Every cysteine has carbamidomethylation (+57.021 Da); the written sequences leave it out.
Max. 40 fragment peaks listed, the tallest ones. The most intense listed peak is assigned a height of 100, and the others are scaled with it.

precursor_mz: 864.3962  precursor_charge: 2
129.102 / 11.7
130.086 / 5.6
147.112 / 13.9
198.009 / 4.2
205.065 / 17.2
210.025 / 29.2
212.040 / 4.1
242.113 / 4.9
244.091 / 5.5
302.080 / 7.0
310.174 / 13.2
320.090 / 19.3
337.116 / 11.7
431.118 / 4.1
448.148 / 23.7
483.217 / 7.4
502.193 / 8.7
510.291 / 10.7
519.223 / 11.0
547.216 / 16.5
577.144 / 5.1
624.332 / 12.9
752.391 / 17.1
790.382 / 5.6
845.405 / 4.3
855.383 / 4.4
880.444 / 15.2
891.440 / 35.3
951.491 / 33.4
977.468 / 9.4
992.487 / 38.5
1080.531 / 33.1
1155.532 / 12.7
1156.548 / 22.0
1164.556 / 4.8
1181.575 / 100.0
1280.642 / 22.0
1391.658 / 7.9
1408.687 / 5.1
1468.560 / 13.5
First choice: M(+15.99)GDQVTEAQQNSLYK 99%
Modified residues: oxidation on M1
Elemental formula: C71H114N20O28S
Error: -3.1 ppm
Intensity explained: 65%
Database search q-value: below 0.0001
Species: Sordaria macrospora
Observed mass: 1726.778 Da
Stretches of unproven order: M1-G2, S12-L13
Matched peaks: y1-H2O 129.102; y1-NH3 130.086; y1 147.112; b2 205.065; DQ internal 244.091; b3-H2O 302.080; y2 310.174; b3 320.090; b4-NH3 431.118; b4 448.148; b5-CH4SO 483.217; y4 510.291; a5 519.223; b5 547.216; y5 624.332; y6 752.391; prec-H2O^2 855.383; y7 880.444; y8 951.491; y9 1080.531; y10-NH3 1164.556; y10 1181.575; y11 1280.642

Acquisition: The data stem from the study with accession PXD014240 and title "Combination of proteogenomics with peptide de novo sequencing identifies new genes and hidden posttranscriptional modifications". The material is from Sordaria macrospora. Sample conditions: strain: R19027 (wild type); genotype: wild type; genome: PRJNA391581; material: mycelium; time: 7 days; medium: BMM liquid medium; method: trypsin digestion, pH 8. The protein sample was treated with trypsin for digestion.